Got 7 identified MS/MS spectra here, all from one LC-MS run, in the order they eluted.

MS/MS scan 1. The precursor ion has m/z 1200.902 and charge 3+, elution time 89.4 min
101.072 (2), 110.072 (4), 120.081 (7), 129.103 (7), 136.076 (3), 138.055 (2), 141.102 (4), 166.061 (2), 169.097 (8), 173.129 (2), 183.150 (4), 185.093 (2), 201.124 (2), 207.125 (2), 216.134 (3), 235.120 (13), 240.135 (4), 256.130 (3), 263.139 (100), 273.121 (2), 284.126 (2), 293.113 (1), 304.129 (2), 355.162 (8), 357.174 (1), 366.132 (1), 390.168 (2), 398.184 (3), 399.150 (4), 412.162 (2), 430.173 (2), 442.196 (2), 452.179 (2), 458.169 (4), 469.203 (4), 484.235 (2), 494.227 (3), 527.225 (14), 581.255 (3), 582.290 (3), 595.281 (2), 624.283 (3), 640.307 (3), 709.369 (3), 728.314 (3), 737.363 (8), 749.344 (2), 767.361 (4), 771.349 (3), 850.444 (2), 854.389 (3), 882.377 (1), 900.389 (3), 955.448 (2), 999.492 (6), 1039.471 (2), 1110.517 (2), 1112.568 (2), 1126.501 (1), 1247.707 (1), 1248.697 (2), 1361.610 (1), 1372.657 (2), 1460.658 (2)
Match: SKYDSSVSGQSSFVTSPAADNIEMLPHYEPIPF
Confidence in the match: 90%
Alternatives: n/a
Elemental formula: C161H238N38O54S
Theoretical neutral mass: 3599.6766 Da
Intensity explained: 79%
Order not fixed by the main ion series: S1-K2, Y3-D4, S6-V7, G9-Q10, S12-I22, E23-M24, P26-I31, P32-F33
Matched peaks: [(263.139, "y(2) +PF"), (999.492, "y(8)"), (1112.568, "y(9) +L"), (1372.657, "y(11) +EM"), (216.134, "b(2) +SK"), (494.227, "b(4) +YD"), (581.255, "b(5) +S"), (767.361, "b(7) +SV"), (854.389, "b(8) +S"), (1039.471, "b(10) +GQ"), (1126.501, "b(11) +S"), (749.344, "b(7)-H2O"), (141.102, "PA-CO internal"), (169.097, "PA internal"), (173.129, "VT-CO internal"), (185.093, "SP internal"), (201.124, "VT internal"), (207.125, "PH-CO internal"), (235.120, "PH internal"), (240.135, "PAA internal"), (256.130, "SPA internal"), (273.121, "SGQ internal"), (293.113, "YE internal"), (355.162, "PAAD internal"), (366.132, "YDS internal"), (390.168, "YEP internal"), (398.184, "PHY internal"), (412.162, "HYE-H2O internal"), (430.173, "HYE internal"), (469.203, "PAADN internal"), (527.225, "PHYE internal"), (582.290, "PAADNI internal"), (737.363, "PHYEPI internal"), (101.072, "immonium Q"), (110.072, "immonium H"), (120.081, "immonium F"), (136.076, "immonium Y")]

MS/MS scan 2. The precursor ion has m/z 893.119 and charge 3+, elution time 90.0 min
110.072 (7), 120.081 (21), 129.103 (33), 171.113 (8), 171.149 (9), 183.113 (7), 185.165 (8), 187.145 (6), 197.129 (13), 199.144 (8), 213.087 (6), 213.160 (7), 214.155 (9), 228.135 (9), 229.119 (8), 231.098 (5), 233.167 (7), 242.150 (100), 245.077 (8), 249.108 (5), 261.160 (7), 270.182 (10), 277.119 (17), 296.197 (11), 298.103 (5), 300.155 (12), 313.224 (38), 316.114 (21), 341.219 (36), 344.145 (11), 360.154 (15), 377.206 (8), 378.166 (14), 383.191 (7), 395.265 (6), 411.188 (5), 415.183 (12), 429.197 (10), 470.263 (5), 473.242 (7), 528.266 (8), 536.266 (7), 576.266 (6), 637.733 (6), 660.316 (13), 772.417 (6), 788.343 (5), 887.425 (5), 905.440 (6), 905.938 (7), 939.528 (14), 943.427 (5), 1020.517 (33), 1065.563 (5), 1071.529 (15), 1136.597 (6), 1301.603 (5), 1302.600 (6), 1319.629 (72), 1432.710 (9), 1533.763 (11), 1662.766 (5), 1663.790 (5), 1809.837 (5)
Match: AGLVVEDALFETLPSDVREQMKTE
Confidence in the match: 90%
Alternatives: n/a
Elemental formula: C116H189N29O41S
Theoretical neutral mass: 2676.3316 Da
Intensity explained: 71%
Order not fixed by the main ion series: A1-L3, V5-L9, F10-E11, P14-D16, V17-M21, T23-E24
Matched peaks: [(249.108, "y(2) +TE"), (377.206, "y(3) +K"), (1020.517, "y(8)"), (1319.629, "y(11) +PSD"), (660.316, "y(11)++"), (1432.710, "y(12) +L"), (1533.763, "y(13) +T"), (905.440, "y(15)++ +FE"), (242.150, "b(3) +AGL"), (341.219, "b(4) +V"), (231.098, "y(2)-H2O"), (1302.600, "y(11)-NH3"), (214.155, "a(3)"), (313.224, "a(4)"), (171.113, "GL internal"), (171.149, "VV-CO internal"), (185.165, "LV-CO internal"), (199.144, "VV internal"), (213.160, "LV internal"), (229.119, "VE internal"), (233.167, "LF-CO internal"), (245.077, "ED internal"), (261.160, "LF internal"), (270.182, "GLV internal"), (277.119, "FE internal"), (298.103, "EDA-H2O internal"), (300.155, "DAL internal"), (316.114, "EDA internal"), (344.145, "VED internal"), (360.154, "FET-H2O internal"), (378.166, "FET internal"), (415.183, "VEDA internal"), (429.197, "EDAL internal"), (120.081, "immonium F"), (905.938, "y(15)++ 13C")]

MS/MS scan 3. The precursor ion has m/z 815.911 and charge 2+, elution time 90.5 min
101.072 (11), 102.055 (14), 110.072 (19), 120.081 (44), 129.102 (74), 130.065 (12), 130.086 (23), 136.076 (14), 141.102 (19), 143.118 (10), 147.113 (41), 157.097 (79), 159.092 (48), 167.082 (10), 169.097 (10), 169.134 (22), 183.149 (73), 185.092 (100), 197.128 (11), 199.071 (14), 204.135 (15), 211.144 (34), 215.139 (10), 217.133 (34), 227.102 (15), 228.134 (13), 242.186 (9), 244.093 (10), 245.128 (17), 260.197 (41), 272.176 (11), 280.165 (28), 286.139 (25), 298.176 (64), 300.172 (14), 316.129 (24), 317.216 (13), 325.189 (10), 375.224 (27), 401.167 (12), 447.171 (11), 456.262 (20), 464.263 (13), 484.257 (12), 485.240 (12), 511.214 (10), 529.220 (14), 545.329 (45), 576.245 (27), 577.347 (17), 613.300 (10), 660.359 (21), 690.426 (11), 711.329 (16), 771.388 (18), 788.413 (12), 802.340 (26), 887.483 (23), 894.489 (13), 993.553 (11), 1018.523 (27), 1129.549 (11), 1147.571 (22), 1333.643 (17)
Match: SPLWEMVQDGIDLK
Confidence in the match: 99%
Alternatives: n/a
Elemental formula: C73H115N17O23S
Theoretical neutral mass: 1629.8072 Da
Intensity explained: 69%
Order not fixed by the main ion series: S1-P2, G10-I11
Matched peaks: [(147.113, "y(1) +K"), (260.197, "y(2) +L"), (375.224, "y(3) +D"), (545.329, "y(5) +GI"), (660.359, "y(6) +D"), (788.413, "y(7) +Q"), (887.483, "y(8) +V"), (1018.523, "y(9) +M"), (1147.571, "y(10) +E"), (1333.643, "y(11) +W"), (185.092, "b(2) +SP"), (298.176, "b(3) +L"), (484.257, "b(4) +W"), (613.300, "b(5) +E"), (129.102, "y(1)-H2O"), (130.086, "y(1)-NH3"), (242.186, "y(2)-H2O"), (771.388, "y(7)-NH3"), (1129.549, "y(10)-H2O"), (167.082, "b(2)-H2O"), (280.165, "b(3)-H2O"), (157.097, "a(2)"), (456.262, "a(4)"), (183.149, "PL-CO internal"), (211.144, "PL internal"), (228.134, "VQ internal"), (244.093, "QD internal"), (272.176, "LW-CO internal"), (286.139, "DGI internal"), (300.172, "LW internal"), (316.129, "WE internal"), (401.167, "DGID internal"), (447.171, "WEM internal"), (101.072, "immonium Q"), (102.055, "immonium E"), (159.092, "immonium W")]

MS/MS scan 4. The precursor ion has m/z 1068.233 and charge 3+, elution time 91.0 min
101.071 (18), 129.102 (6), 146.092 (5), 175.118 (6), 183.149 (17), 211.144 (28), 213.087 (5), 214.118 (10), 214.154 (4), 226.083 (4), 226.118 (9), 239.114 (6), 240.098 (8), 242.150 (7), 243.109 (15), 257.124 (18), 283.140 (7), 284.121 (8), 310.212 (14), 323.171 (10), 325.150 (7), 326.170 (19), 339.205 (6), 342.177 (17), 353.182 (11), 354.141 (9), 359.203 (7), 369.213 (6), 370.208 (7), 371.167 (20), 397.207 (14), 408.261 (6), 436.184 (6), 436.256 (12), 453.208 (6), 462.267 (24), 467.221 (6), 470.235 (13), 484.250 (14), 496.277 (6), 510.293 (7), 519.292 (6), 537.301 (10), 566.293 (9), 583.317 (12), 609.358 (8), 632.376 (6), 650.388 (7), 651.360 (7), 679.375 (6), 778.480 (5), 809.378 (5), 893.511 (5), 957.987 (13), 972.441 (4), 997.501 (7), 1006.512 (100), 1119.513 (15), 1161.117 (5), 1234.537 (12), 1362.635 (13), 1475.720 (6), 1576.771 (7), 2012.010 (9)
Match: VNQQLLADPLVPPQLTIKDFYMTDSISR
Confidence in the match: 99%
Alternatives: n/a
Elemental formula: C144H232N36O44S
Theoretical neutral mass: 3201.6744 Da
Intensity explained: 80%
Order not fixed by the main ion series: V1-N2, L6-D8, P9-V11, P13-L15, M22-D24, S25-S27
Matched peaks: [(175.118, "y(1) +R"), (462.267, "y(4) +SIS"), (809.378, "y(7) +MTD"), (972.441, "y(8) +Y"), (1119.513, "y(9) +F"), (1234.537, "y(10) +D"), (1362.635, "y(11) +K"), (1475.720, "y(12) +I"), (1576.771, "y(13) +T"), (957.987, "y(16)++ +PQL"), (2012.010, "y(17) +P"), (1006.512, "y(17)++"), (1161.117, "y(20)++ +PLV"), (214.118, "b(2) +VN"), (342.177, "b(3) +Q"), (470.235, "b(4) +Q"), (583.317, "b(5) +L"), (997.501, "y(17)-H2O++"), (325.150, "b(3)-NH3"), (453.208, "b(4)-NH3"), (566.293, "b(5)-NH3"), (679.375, "b(6)-NH3"), (183.149, "PL-CO internal"), (211.144, "PL internal"), (213.087, "DP internal"), (214.154, "QL-CO internal"), (226.118, "PQ internal"), (242.150, "QL internal"), (243.109, "NQ internal"), (257.124, "QQ internal"), (310.212, "PLV internal"), (323.171, "PPQ internal"), (326.170, "DPL internal"), (339.205, "PQL internal"), (370.208, "QQL internal"), (371.167, "NQQ internal"), (397.207, "LADP internal"), (436.256, "PPQL internal"), (484.250, "NQQL internal"), (537.301, "PPQLT internal"), (632.376, "PLVPPQ internal"), (650.388, "PPQLTI internal"), (101.071, "immonium Q")]

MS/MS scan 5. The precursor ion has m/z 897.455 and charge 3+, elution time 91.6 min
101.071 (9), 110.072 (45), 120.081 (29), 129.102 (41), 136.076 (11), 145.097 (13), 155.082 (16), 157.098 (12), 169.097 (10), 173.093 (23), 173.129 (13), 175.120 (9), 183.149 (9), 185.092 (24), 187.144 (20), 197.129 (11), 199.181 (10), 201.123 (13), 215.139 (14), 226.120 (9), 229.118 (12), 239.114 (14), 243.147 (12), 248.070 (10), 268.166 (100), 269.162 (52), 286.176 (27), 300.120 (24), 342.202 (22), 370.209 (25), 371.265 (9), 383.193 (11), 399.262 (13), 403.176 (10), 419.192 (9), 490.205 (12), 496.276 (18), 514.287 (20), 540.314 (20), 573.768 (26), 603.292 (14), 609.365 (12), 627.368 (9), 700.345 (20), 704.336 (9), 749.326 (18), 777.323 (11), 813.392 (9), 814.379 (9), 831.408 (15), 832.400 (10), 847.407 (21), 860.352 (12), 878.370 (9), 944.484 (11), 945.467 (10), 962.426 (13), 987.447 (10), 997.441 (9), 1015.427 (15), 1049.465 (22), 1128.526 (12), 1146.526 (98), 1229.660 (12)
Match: ATILDLSC[Carbamidomethyl]NKLTTLPSDFC[Carbamidomethyl]GLTHL
Confidence in the match: 99%
Alternatives: n/a
Elemental formula: C117H192N30O38S2
Theoretical neutral mass: 2689.3455 Da
Intensity explained: 75%
Order not fixed by the main ion series: A1-T2, S7-L11, T12-L14, G20-L21, H23-L24
Matched peaks: [(269.162, "y(2) +HL"), (370.209, "y(3) +T"), (540.314, "y(5) +GL"), (700.345, "y(6) +C[Carbamidomethyl]"), (847.407, "y(7) +F"), (962.426, "y(8) +D"), (1049.465, "y(9) +S"), (1146.526, "y(10) +P"), (573.768, "y(10)++"), (173.093, "b(2) +AT"), (286.176, "b(3) +I"), (399.262, "b(4) +L"), (514.287, "b(5) +D"), (627.368, "b(6) +L"), (1229.660, "b(11)"), (1128.526, "y(10)-H2O"), (155.082, "b(2)-H2O"), (268.166, "b(3)-H2O"), (496.276, "b(5)-H2O"), (609.365, "b(6)-H2O"), (145.097, "a(2)"), (371.265, "a(4)"), (157.098, "PS-CO internal"), (173.129, "LS-CO internal"), (185.092, "PS internal"), (187.144, "TI-CO internal"), (197.129, "TI-H2O internal"), (201.123, "LS internal"), (215.139, "TI internal"), (229.118, "LD internal"), (239.114, "TH internal"), (243.147, "NK internal"), (248.070, "SC[Carbamidomethyl] internal"), (300.120, "PSD internal"), (342.202, "ILD internal"), (403.176, "C[Carbamidomethyl]NK internal"), (490.205, "SC[Carbamidomethyl]NK internal"), (110.072, "immonium H"), (120.081, "immonium F")]

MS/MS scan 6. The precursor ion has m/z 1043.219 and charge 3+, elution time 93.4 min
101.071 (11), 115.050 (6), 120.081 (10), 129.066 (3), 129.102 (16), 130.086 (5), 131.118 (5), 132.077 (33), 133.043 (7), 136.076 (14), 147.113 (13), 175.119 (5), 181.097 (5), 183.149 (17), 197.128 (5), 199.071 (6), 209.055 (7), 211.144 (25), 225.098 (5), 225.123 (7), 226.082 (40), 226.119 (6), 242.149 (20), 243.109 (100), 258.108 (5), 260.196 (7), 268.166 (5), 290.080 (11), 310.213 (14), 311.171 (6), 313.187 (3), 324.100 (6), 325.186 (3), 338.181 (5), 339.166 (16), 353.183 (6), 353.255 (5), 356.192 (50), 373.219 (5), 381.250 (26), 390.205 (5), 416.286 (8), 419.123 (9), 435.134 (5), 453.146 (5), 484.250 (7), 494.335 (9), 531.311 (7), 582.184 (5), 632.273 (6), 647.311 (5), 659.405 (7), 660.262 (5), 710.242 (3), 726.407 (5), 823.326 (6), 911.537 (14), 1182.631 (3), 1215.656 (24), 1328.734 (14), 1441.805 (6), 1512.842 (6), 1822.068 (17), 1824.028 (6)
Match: NQLQYC[Carbamidomethyl]EEAGIPLVAIIGEQELKDGVIK
Confidence in the match: 99%
Alternatives: n/a
Elemental formula: C138H227N35O45S
Theoretical neutral mass: 3126.6271 Da
Intensity explained: 76%
Order not fixed by the main ion series: N1-Q2, C6-I11, P12-I16, G18-L22, G25-V26
Matched peaks: [(147.113, "y(1) +K"), (260.196, "y(2) +I"), (416.286, "y(4) +GV"), (531.311, "y(5) +D"), (659.405, "y(6) +K"), (1215.656, "y(11)"), (1328.734, "y(12) +I"), (1822.068, "y(17)"), (911.537, "y(17)++"), (243.109, "b(2) +NQ"), (356.192, "b(3) +L"), (484.250, "b(4) +Q"), (647.311, "b(5) +Y"), (129.102, "y(1)-H2O"), (130.086, "y(1)-NH3"), (225.098, "b(2)-H2O"), (226.082, "b(2)-NH3"), (338.181, "b(3)-H2O"), (339.166, "b(3)-NH3"), (129.066, "AG internal"), (183.149, "IP-CO internal"), (211.144, "IP internal"), (242.149, "QL internal"), (258.108, "EQ internal"), (268.166, "GIP internal"), (290.080, "C[Carbamidomethyl]E internal"), (310.213, "PLV internal"), (324.100, "YC[Carbamidomethyl] internal"), (381.250, "GIPL internal"), (419.123, "C[Carbamidomethyl]EE internal"), (435.134, "YC[Carbamidomethyl]E-H2O internal"), (453.146, "YC[Carbamidomethyl]E internal"), (494.335, "PLVAI internal"), (582.184, "YC[Carbamidomethyl]EE internal"), (101.071, "immonium Q"), (133.043, "immonium C(cam)"), (136.076, "immonium Y")]

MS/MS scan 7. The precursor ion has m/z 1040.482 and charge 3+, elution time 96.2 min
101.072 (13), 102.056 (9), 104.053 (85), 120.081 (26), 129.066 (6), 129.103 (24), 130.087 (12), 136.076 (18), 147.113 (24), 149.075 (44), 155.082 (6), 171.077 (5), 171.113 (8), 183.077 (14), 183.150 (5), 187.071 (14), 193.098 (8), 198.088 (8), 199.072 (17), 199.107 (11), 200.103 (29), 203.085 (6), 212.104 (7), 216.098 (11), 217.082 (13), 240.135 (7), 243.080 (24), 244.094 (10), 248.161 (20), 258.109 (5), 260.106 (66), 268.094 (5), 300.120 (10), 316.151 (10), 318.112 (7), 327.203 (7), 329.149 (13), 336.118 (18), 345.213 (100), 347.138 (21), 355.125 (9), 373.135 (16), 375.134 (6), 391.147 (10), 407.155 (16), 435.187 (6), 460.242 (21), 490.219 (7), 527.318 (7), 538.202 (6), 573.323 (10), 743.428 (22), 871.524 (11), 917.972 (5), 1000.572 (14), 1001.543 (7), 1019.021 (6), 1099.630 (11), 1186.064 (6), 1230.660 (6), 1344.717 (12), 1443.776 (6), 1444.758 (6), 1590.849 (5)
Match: MQSSSEVGYDAMAGDFVNMVEKGIIDPTK
Confidence in the match: 99%
Alternatives: n/a
Elemental formula: C133H211N33O47S3
Theoretical neutral mass: 3118.4297 Da
Intensity explained: 77%
Order not fixed by the main ion series: M1-Q2, S4-V7, G8-D15, G23-I24
Matched peaks: [(147.113, "y(1) +K"), (248.161, "y(2) +T"), (345.213, "y(3) +P"), (460.242, "y(4) +D"), (573.323, "y(5) +I"), (743.428, "y(7) +GI"), (871.524, "y(8) +K"), (1000.572, "y(9) +E"), (1099.630, "y(10) +V"), (1230.660, "y(11) +M"), (1344.717, "y(12) +N"), (1443.776, "y(13) +V"), (1590.849, "y(14) +F"), (1186.064, "y(22)++"), (260.106, "b(2) +MQ"), (347.138, "b(3) +S"), (129.103, "y(1)-H2O"), (130.087, "y(1)-NH3"), (327.203, "y(3)-H2O"), (243.080, "b(2)-NH3"), (129.066, "AG internal"), (171.113, "GI internal"), (187.071, "DA internal"), (198.088, "QS-H2O internal"), (199.072, "SE-H2O internal"), (199.107, "PT internal"), (203.085, "AM internal"), (216.098, "QS internal"), (217.082, "SE internal"), (244.094, "AGD internal"), (316.151, "SEV internal"), (318.112, "DAM internal"), (336.118, "GYD internal"), (375.134, "MAGD internal"), (391.147, "SSSE internal"), (407.155, "GYDA internal"), (435.187, "VGYD internal"), (101.072, "immonium Q"), (102.056, "immonium E"), (104.053, "immonium M"), (120.081, "immonium F"), (136.076, "immonium Y")]

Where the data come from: Species of origin: Homo sapiens. The study characterises protein phosphorylation changes in human primary macrophages infected with influenza A virus (H3N2 Udorn) for 6 hours, compared with uninfected cells. Digested lysates were fractionated by strong cation exchange, and the fractions were phosphopeptide-enriched and analysed by LC-MS/MS. Experimental condition: material: primary macrophages; treatment: uninfected; time: 6 h; extract: phosphopeptide enrichment (iron affinity); method: Q Exactive positive DDA top10 HCD, 110 min gradient. Peptides were fragmented with HCD.